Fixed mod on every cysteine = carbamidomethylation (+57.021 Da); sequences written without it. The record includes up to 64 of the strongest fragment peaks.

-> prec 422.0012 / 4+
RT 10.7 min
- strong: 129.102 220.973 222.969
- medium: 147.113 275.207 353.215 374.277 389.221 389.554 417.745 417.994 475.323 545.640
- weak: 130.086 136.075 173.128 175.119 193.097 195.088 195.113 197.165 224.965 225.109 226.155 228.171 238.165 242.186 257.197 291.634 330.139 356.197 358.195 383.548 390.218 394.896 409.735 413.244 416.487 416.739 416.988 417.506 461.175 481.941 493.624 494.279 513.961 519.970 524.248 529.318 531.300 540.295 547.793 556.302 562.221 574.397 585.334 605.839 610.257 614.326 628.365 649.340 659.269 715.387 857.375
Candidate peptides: {"KIKEEPKEEVTVKK": 0.99}
Modifications: none | Elemental formula: C75H133N19O24 | Cleavages seen: 8 of 13 | Protein match: DNA-directed RNA polymerase III subunit RPC4 (POLR3D, P05423) | Species: Homo sapiens | Measured neutral mass: 1683.976 Da
Annotated peaks: 129.102 y1-H2O, 130.086 y1-NH3, 147.113 y1, 238.165 y4++, 242.186 b2, 257.197 y2-H2O, 275.207 y2, 353.215 y9+++, 374.277 y3, 416.739 y7++, 417.745 prec-NH3++++, 417.994 prec-NH3++++ 13C, 475.323 y4, 481.941 y12+++, 529.318 y9++, 547.793 b9-NH3++, 556.302 b9++, 574.397 y5, 605.839 b10++, 628.365 b5

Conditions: Organism: Homo sapiens. Digestion protease: trypsin. Fragmentation by HCD.